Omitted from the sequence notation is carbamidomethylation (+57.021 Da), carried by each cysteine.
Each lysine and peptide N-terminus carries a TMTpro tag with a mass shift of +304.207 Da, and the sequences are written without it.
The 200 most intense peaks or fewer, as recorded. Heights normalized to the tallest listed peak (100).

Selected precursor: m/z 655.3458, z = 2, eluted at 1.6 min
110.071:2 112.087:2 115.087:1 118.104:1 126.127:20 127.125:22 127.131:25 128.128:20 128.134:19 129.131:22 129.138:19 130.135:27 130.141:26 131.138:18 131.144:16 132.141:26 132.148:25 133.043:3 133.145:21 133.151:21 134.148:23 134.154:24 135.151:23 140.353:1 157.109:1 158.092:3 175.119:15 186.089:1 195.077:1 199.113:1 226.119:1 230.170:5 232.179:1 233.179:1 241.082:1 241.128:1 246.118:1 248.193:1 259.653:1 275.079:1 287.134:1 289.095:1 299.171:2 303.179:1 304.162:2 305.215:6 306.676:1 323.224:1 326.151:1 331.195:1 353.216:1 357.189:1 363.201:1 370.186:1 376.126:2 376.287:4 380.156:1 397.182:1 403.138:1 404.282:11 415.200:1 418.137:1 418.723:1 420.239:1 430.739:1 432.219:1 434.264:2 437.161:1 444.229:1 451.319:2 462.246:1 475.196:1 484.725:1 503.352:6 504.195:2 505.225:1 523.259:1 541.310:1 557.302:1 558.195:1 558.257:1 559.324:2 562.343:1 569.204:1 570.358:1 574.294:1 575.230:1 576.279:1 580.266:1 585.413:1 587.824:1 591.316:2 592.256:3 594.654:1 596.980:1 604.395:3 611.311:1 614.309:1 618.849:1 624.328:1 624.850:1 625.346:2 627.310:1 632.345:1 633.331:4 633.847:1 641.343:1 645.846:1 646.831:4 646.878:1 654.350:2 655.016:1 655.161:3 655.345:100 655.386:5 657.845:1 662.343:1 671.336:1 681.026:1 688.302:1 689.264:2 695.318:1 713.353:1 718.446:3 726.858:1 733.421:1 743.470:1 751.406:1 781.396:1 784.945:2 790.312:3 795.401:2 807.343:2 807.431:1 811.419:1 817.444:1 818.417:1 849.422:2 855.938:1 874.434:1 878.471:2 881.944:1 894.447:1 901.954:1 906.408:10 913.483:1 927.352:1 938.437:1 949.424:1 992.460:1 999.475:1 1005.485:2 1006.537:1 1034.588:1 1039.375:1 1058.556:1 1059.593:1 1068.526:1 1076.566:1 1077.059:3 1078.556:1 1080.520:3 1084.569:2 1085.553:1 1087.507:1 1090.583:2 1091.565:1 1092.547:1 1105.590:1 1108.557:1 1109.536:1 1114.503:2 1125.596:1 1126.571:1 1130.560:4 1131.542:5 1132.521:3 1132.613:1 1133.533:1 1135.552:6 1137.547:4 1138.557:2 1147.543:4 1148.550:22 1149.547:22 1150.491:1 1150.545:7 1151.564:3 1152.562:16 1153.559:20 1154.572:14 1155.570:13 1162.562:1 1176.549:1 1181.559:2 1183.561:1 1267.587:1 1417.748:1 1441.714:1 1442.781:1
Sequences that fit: {"VVTNCQER": "confident, 99%"}
Modified residues: only the fixed ones | Elemental formula: C47[13C]7H93N15[15N]2O18S | Calculated monoisotopic mass: 1308.6781 Da | Precursor mass error: -0.8 ppm | Explained intensity: 65% | Backbone bonds with an ion: 7 of 7 | From protein: Unconventional prefoldin RPB5 interactor 1 (URI1, O94763) | Residues: 40-47
Interpreted peaks: 112.087: R-NH3 immonium; 126.127: reporter; 127.125: reporter; 127.131: reporter; 128.128: reporter; 128.134: reporter; 129.131: reporter; 129.138: reporter; 130.135: reporter; 130.141: reporter; 131.138: reporter; 131.144: reporter; 132.141: reporter; 132.148: reporter; 133.043: C(cam) immonium; 133.145: reporter; 133.151: reporter; 134.148: reporter; 134.154: reporter; 135.151: reporter; 157.109: y1-H2O; 158.092: y1-NH3; 175.119: y1; 287.134: y2-NH3; 304.162: y2; 305.215: intact tag; 376.126: TNC internal; 376.287: a1; 403.138: NCQ internal; 404.282: b1; 415.200: y3-NH3; 418.137: CQE internal; 432.219: y3; 475.196: VTNC internal; 503.352: b2; 575.230: y4-NH3; 592.256: y4; 604.395: b3; 646.831: precursor-NH3(2+); 655.345: precursor(2+); 689.264: y5-NH3; 718.446: b4; 790.312: y6-NH3; 807.343: y6; 878.471: b5; 906.408: y7; 1006.537: b6

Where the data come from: Organism: Homo sapiens. Recorded for this sample: run type: fraction series; material: spinal cord tissue; extract: high-pH reversed-phase peptide fraction; fraction: 62. Digest: trypsin. Instrument: Orbitrap Astral; fragmentation: HCD.